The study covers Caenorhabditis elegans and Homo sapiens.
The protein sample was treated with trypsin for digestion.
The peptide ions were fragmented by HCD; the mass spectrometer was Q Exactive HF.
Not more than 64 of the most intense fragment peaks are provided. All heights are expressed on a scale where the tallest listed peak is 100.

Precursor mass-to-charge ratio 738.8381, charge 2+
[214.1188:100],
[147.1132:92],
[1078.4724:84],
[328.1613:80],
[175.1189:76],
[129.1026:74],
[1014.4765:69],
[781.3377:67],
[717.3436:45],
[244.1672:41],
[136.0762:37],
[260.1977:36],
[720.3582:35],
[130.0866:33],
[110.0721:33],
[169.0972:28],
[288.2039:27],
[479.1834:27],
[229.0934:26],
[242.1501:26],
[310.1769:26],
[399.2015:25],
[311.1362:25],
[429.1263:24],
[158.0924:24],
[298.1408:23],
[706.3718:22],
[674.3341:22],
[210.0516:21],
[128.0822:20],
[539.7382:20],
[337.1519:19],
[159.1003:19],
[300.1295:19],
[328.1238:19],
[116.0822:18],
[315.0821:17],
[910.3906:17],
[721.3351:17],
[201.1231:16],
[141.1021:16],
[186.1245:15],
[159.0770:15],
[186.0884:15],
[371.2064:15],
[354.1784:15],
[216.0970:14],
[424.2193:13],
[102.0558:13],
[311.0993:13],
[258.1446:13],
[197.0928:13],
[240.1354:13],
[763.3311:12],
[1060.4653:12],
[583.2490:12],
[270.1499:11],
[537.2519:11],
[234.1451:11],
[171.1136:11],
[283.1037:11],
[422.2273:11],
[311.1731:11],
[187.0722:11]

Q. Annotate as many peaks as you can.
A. b2+ = 214.1188, y1+ = 147.1132, y10+ = 1078.4724, b3+ = 328.1613, y1-H2O+ = 129.1026, y10-CH4SO+ = 1014.4765, y7+ = 781.3377, y7-CH4SO+ = 717.3436, y1-NH3+ = 130.0866, b4+ = 399.2015, b3-NH3+ = 311.1362, internal PAE = 298.1408, y10++ = 539.7382, internal NNA = 300.1295, y8+ = 910.3906, a2+ = 186.1245, a4+ = 371.2064, internal NAPA = 354.1784, immonium E = 102.0558, b2-NH3+ = 197.0928, internal APA = 240.1354, y7-H2O+ = 763.3311, y10-H2O+ = 1060.4653, y5+ = 537.2519, y2+ = 234.1451, y4+ = 422.2273

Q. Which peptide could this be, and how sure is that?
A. VNNAPAEPM[Oxidation]DTSSK
ID confidence: high